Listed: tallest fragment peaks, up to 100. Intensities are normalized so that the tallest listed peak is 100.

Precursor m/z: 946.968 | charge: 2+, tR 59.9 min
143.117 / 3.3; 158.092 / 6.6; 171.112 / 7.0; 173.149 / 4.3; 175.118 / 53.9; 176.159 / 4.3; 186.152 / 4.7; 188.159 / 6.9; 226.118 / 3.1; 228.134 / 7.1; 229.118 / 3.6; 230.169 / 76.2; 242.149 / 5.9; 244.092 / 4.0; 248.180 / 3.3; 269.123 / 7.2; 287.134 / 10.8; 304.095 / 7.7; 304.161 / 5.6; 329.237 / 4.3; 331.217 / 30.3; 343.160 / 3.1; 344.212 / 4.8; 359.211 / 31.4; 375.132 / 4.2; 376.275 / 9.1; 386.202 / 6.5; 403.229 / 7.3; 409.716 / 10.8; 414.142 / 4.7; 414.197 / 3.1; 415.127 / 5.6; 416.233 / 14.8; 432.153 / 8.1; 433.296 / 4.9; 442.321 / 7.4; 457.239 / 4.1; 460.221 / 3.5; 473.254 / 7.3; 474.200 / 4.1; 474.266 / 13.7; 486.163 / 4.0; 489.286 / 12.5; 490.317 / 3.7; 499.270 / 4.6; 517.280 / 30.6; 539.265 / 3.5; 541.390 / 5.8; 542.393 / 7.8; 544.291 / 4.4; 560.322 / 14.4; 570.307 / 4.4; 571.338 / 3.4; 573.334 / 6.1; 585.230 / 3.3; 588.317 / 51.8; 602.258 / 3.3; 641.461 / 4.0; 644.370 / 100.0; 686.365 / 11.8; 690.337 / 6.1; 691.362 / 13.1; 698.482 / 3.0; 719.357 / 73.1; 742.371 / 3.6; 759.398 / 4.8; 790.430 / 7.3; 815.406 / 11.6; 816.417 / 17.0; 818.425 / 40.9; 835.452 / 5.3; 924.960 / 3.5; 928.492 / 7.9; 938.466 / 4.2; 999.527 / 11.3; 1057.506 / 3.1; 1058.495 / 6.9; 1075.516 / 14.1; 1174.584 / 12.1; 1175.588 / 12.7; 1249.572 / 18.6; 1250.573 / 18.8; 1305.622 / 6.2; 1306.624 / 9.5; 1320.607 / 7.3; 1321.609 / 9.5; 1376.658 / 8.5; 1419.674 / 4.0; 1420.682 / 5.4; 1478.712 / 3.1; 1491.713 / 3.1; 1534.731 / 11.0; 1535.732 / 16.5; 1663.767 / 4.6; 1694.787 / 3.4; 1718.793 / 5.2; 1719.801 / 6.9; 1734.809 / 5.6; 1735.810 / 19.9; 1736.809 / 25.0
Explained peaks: 175.118 -> y1 +R, 304.161 -> y2 +E, 403.229 -> y3 +V, 474.266 -> y4 +A, 573.334 -> y5 +V, 644.370 -> y6 +A, 759.398 -> y7 +D, 816.417 -> y8 +G, 1075.516 -> y10 +QM, 1174.584 -> y11 +V, 1305.622 -> y12 +M, 1376.658 -> y13 +A, 1534.731 -> y15 +GT, 359.211 -> b1 +(+229.16)-E, 416.233 -> b2 +G, 517.280 -> b3 +T, 588.317 -> b4 +A, 719.357 -> b5 +M, 818.425 -> b6 +V, 1249.572 -> b10, 1320.607 -> b11 +A, 1419.674 -> b12 +V, 158.092 -> y1-NH3, 287.134 -> y2-NH3, 386.202 -> y3-NH3, 457.239 -> y4-NH3, 742.371 -> y7-NH3, 1057.506 -> y10-H2O, 1058.495 -> y10-NH3, 499.270 -> b3-H2O, 570.307 -> b4-H2O, 331.217 -> a1, 489.286 -> a3, 560.322 -> a4, 691.362 -> a5, 790.430 -> a6, 938.466 -> p-NH3²⁺, 143.117 -> int(AV-CO), 171.112 -> int(AV), 228.134 -> int(VQ), 229.118 -> int(VE), 242.149 -> int(AVA), 244.092 -> int(GDA), 304.095 -> int(MGD), 343.160 -> int(GDAV), 375.132 -> int(MGDA), 432.153 -> int(QMGD), 230.169 -> whole tag, 1175.588 -> y11 isotope, 1250.573 -> b10 isotope, 1306.624 -> y12 isotope, 1321.609 -> b11 isotope, 1420.682 -> b12 isotope, 1535.732 -> y15 isotope
Proposed peptide: (+229.16)-EGTAMVQMGDAVAVER
Conf.: very strong, 99%
Elemental formula: C75[13C]4H134N21[15N]O27S2
Theoretical neutral mass: 1891.9335 Da
Intensity explained: 75%
Backbone bonds with an ion: 14 of 15
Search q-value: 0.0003
Residues the ladder does not order: Q7-M8

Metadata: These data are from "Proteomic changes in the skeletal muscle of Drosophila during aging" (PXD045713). The sample was sourced from Drosophila melanogaster. Sample conditions: run type: fraction series; strain: w1118; material: thorax (skeletal muscle), male; mixed conditions: age 1 week and 8 weeks; fraction: 4. Proteins were cut into peptides with trypsin. The fragmentation method was HCD, and the measurements were made on Orbitrap Fusion.